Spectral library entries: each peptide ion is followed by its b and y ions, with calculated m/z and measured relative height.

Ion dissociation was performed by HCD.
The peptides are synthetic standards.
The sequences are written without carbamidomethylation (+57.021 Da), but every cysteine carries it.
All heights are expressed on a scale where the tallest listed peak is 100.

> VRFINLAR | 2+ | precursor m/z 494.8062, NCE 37
175.119 100 y1
246.156 8 y2
256.177 18 b2
315.690 10 b5(2+)
359.240 8 y3
367.221 1 y6(2+)
372.232 3 b6(2+)
403.245 6 b3
445.272 13 y7(2+)
473.283 30 y4
516.329 12 b4
586.367 32 y5
630.372 56 b5
733.436 83 y6
743.456 28 b6
814.493 18 b7

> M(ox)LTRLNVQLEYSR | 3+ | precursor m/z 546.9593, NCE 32
175.119 13 y1
259.641 2 b4(2+)
261.127 10 b2
262.151 8 y2
373.205 22 b6(2+)
422.739 15 b7(2+)
425.214 37 y3
518.276 3 b4
554.257 61 y4
631.360 9 b5
639.352 8 y10(2+)
667.341 100 y5
689.875 57 y11(2+)
745.403 46 b6
746.418 46 y12(2+)
795.400 38 y6
844.471 21 b7
894.468 8 y7
972.530 15 b8

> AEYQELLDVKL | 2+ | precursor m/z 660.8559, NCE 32
132.102 18 y1
201.087 86 b2
260.197 100 y2
359.265 51 y3
364.150 16 b3
474.292 42 y4
492.209 7 b4
587.376 45 y5
621.251 15 b5
700.460 40 y6
734.336 10 b6
829.503 66 y7
957.562 41 y8
1120.625 55 y9

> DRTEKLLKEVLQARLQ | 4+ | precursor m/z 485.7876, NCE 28
147.076 10 y1
244.153 2 y4(2+)
260.160 4 y2
272.135 2 b2
308.182 6 y5(2+)
315.664 2 b5(2+)
364.724 6 y6(2+)
371.880 3 b9(3+)
372.206 15 b6(2+)
373.183 2 b3
404.903 14 b10(3+)
414.259 1 y7(2+)
416.262 14 y3
428.748 8 b7(2+)
437.610 4 y11(3+)
442.598 19 b11(3+)
480.308 2 y12(3+)
485.284 33 b12(3+)
487.299 100 y4
492.795 7 b8(2+)
502.226 16 b4
508.963 1 b13(3+)
542.827 8 y9(2+)
557.317 15 b9(2+)
560.997 20 b14(3+)
598.691 16 b15(3+)
599.369 22 y10(2+)
606.851 63 b10(2+)
615.357 83 y5
630.321 15 b5
655.911 13 y11(2+)
663.393 43 b11(2+)
719.959 1 y12(2+)
727.422 4 b12(2+)
728.441 8 y6
743.405 2 b6
827.510 1 y7
856.489 2 b7
956.552 2 y8

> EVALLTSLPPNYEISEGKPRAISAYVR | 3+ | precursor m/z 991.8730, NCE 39
175.119 88 y1
229.118 47 b2
300.155 85 b3
413.239 19 b4
609.359 20 y11(2+)
717.397 14 y13(2+)
773.939 16 y14(2+)
779.441 14 y7
1025.539 34 y18(2+)
1074.066 100 y19(2+)
1130.608 10 y20(2+)
1224.648 24 y22(2+)

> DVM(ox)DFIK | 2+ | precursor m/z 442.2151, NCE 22
147.113 15 y1
215.103 26 b2
260.197 4 y2
335.167 3 y5(2+)
362.138 4 b3
384.702 12 y6(2+)
407.265 4 y3
477.165 3 b4
522.292 15 y4
624.233 5 b5
669.328 100 y5
737.317 3 b6
768.396 1 y6

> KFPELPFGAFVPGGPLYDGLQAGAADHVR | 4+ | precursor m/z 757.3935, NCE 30
175.119 5 y1
206.127 1 y3(2+)
274.187 2 y2
276.171 2 b2
299.159 1 y5(2+)
334.677 1 y6(2+)
356.705 2 b6(2+)
363.188 3 y7(2+)
398.707 3 y8(2+)
411.246 11 y3
430.239 1 b7(2+)
458.750 5 b8(2+)
462.736 2 y9(2+)
494.269 11 b9(2+)
502.266 1 b4
519.278 1 y10(2+)
526.273 4 y4
528.271 2 y15(3+)
547.278 1 y16(3+)
547.789 1 y11(2+)
567.803 6 b10(2+)
597.310 7 y5
598.636 32 y18(3+)
605.302 2 y12(2+)
615.350 7 b5
617.337 5 b11(2+)
631.659 2 y19(3+)
668.347 3 y6
686.834 4 y13(2+)
725.369 15 y7
743.376 1 y14(2+)
772.390 2 y23(3+)
791.902 7 y15(2+)
796.406 15 y8
820.413 6 y16(2+)
842.436 1 y25(3+)
848.924 7 y17(2+)
897.450 100 y18(2+)
916.493 5 b8
924.465 7 y9
946.984 3 y19(2+)
987.530 23 b9
1020.518 1 y20(2+)
1037.549 2 y10
1094.570 8 y11
1134.598 22 b10
1209.597 6 y12
1233.667 13 b11
1372.660 4 y13